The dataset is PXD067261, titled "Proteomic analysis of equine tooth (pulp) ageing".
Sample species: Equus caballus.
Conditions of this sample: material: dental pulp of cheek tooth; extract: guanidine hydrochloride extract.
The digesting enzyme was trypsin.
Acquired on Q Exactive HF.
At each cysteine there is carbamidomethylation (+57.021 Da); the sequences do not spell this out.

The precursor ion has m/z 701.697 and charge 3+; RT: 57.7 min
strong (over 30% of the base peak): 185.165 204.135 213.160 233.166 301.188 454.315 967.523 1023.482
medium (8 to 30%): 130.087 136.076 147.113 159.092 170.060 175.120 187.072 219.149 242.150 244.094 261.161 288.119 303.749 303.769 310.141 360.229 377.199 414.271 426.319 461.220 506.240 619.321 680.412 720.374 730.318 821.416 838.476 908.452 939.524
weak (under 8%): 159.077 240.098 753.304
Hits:
  RLALPETGELDSTTLEAMR | almost certain
Modified residues: none; Intensity explained: 41%; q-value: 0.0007; Neutral mass: 2102.069 Da; Residues whose order the peaks leave open: R1-L4, P5-E6, T7-G8, A17-M18
Annotated peaks:
- 175.120: y1
- 377.199: y3
- 506.240: y4
- 619.321: y5
- 720.374: y6
- 821.416: y7
- 908.452: y8
- 1023.482: y9
- 454.315: b4
- 680.412: b6
- 838.476: b8
- 967.523: b9
- 219.149: b4-NH3^2+
- 426.319: a4
- 939.524: a9
- 288.119: int ETG